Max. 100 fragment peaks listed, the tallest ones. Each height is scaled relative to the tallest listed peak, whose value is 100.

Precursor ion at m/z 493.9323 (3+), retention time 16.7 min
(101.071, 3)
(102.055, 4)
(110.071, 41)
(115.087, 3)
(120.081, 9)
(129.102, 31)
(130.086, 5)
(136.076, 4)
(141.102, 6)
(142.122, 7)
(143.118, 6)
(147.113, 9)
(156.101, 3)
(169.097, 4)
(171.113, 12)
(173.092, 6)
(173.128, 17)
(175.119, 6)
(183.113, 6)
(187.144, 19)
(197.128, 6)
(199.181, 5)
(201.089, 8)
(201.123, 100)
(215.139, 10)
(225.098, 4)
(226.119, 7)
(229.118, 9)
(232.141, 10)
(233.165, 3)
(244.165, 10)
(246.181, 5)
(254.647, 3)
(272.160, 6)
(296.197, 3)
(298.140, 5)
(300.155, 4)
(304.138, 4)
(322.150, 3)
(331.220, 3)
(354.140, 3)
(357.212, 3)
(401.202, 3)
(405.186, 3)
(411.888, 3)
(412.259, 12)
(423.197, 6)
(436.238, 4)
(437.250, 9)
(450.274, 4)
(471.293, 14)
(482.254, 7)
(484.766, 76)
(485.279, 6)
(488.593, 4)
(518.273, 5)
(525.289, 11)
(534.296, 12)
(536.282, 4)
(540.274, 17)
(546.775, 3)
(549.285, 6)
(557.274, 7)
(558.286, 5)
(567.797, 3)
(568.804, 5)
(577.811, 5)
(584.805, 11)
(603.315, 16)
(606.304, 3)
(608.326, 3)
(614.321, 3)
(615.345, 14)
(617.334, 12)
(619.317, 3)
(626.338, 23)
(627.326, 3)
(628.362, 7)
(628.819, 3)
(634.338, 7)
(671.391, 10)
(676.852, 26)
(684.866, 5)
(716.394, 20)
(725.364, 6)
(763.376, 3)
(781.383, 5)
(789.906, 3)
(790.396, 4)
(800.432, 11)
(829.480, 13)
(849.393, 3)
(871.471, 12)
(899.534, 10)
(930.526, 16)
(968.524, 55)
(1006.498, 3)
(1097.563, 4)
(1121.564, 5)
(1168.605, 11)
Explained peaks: y_1 +K at 147.113 | y_2 +V at 246.181 | y_4 +PQ at 471.293 | y_6 +GS at 615.345 | y_7 +T at 716.394 | y_8 +L at 829.480 | y_9 +T at 930.526 | y_10++ +H at 534.296 | y_11++ +S at 577.811 | y_12++ +P at 626.338 | b_2 +DL at 229.118 | y_1-H2O at 129.102 | y_1-NH3 at 130.086 | y_3-NH3 at 357.212 | y_10-H2O++ at 525.289 | y_11-H2O++ at 568.804 | y_12-H2O++ at 617.334 | a_2 at 201.123 | int. LTG at 272.160 | int. PSH-H2O at 304.138 | int. PSH at 322.150 | int. PSHT at 423.197 | int. PSHTL at 536.282 | immonium Q at 101.071 | immonium H at 110.071
Possible sequences: {"DLPSHTLTGSPQVK": 0.99}
Elemental formula: C64H106N18O22 | Theoretical neutral mass: 1478.7729 Da | Share of listed intensity explained: 38% | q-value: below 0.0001 | Source protein: UDP-N-acetylmuramoyl-L-alanyl-D-glutamate--2,6-diaminopimelate ligase (murE, B2UPL3) | Location: 9-22 | Protein's organism: Akkermansia muciniphila | Observed mass: 1478.775 Da | Order not fixed by the main ion series: D1-L2, G9-S10, P11-Q12

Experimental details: Taxon: Akkermansia muciniphila ATCC BAA-835. Experimental condition: strain: MucT (ATCC BAA-835); material: cells; medium: basal medium; treatment: vehicle control; time: 21 h. Digested with trypsin. Acquisition: HCD on Orbitrap Exploris 480.